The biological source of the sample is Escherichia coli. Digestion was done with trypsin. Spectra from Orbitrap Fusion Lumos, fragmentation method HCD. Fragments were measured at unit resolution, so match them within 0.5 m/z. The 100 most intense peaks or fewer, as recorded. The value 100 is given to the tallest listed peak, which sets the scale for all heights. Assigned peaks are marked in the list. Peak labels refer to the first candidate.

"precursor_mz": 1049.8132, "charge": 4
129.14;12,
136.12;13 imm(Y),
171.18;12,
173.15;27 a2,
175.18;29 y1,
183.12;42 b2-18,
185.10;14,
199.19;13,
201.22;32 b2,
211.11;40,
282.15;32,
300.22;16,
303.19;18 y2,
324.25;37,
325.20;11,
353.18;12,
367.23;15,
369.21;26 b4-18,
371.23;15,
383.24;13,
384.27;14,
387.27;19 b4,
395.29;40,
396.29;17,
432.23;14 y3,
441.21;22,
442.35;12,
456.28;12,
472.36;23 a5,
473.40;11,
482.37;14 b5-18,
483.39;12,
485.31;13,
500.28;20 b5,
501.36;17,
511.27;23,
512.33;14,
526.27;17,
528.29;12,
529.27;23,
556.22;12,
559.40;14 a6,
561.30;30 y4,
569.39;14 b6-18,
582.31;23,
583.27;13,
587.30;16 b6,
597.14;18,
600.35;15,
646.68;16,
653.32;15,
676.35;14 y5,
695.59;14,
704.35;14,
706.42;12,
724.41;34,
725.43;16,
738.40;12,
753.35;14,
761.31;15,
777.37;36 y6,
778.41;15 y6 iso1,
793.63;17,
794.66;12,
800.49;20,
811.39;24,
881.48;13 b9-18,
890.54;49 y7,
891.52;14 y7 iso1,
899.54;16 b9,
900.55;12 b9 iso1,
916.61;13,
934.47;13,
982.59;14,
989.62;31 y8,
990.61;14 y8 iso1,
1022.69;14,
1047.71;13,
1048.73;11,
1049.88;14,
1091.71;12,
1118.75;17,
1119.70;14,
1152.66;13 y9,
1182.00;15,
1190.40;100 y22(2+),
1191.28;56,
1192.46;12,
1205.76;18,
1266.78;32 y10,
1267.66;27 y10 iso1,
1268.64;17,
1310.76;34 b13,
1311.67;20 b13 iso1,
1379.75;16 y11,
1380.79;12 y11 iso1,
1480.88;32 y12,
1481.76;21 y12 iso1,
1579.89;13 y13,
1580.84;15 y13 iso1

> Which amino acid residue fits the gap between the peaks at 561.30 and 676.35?
Gap 115.05: aspartate (D), residue mass 115.03.

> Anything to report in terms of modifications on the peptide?
None.

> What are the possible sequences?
{"SLEGLSPTNKPSVPILAIPTTAGTAAEVTINYVITDEEKR": "near certain, 99%"}

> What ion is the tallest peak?
The ion y22(2+) accounts for m/z 1190.40: the last 22 residues (PTTAGTAAEVTINYVITDEEKR), charge 2+.

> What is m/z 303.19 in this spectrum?
For m/z 303.19, the assignment is y2: the last 2 residues (KR), charge 1+.

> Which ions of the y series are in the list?
y1, y2, y3, y4, y5, y6, y7, y8, y9, y10, y11, y12, y13 and y22.

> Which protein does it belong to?
Lactaldehyde reductase (fucO, P0A9S2), residues 120 to 159.